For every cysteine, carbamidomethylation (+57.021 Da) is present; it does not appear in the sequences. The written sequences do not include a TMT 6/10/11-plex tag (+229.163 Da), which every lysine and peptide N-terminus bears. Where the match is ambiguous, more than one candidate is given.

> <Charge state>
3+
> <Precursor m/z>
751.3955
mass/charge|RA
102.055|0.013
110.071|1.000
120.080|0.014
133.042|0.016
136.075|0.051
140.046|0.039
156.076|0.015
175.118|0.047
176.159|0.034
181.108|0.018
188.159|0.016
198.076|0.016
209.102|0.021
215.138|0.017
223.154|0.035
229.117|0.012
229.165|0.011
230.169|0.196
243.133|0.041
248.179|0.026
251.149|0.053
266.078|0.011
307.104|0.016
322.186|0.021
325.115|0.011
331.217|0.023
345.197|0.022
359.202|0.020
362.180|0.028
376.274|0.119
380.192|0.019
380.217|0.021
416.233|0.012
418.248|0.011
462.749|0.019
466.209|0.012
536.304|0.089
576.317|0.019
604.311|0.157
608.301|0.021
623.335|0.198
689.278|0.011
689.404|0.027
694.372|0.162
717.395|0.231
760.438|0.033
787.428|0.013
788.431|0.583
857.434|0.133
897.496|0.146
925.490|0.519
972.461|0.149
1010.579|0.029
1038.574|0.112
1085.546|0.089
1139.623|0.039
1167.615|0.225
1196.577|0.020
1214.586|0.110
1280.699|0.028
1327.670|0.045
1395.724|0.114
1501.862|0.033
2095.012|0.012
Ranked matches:
- TSGELAHLEIDYASCK: 0.99
Chemical formula: C92[13C]8H160N22[15N]2O32S | Theoretical neutral mass: 2251.1560 Da | Error: +3.8 ppm | Share of listed intensity explained: 92% | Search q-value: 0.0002 | From protein: Paired amphipathic helix protein Sin3a (NEMVEDRAFT_v1g104010, A7S4D8) | Position in protein: 439-454 | Protein's organism: Nematostella vectensis
Assignments: 376.274 is y1, 536.304 is y2, 623.335 is y3, 694.372 is y4, 857.434 is y5, 972.461 is y6, 1085.546 is y7, 1214.586 is y8, 1327.670 is y9, 331.217 is b1, 418.248 is b2, 604.311 is b4, 717.395 is b5, 788.431 is b6, 925.490 is b7, 1038.574 is b8, 1167.615 is b9, 1280.699 is b10, 1395.724 is b11, 1196.577 is y8-H2O, 576.317 is a4, 689.404 is a5, 760.438 is a6, 897.496 is a7, 1010.579 is a8, 1139.623 is a9, 181.108 is int. AH-CO, 209.102 is int. AH, 215.138 is int. EL-CO, 223.154 is int. HL-CO, 229.117 is int. ID, 243.133 is int. EL, 251.149 is int. HL, 322.186 is int. LAH, 362.180 is int. HLE-H2O, 380.192 is int. HLE, 102.055 is imm(E), 110.071 is imm(H), 133.042 is imm(C(cam)), 136.075 is imm(Y), 230.169 is intact tag

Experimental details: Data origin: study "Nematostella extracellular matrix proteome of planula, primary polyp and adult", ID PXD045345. The sample was sourced from Nematostella vectensis. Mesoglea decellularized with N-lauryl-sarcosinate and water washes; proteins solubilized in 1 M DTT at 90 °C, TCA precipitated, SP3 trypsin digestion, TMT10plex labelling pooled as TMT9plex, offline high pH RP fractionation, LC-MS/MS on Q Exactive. Recorded for this sample: material: decellularized mesoglea (extracellular matrix). The protease here was trypsin. The instrument in this experiment was Q Exactive.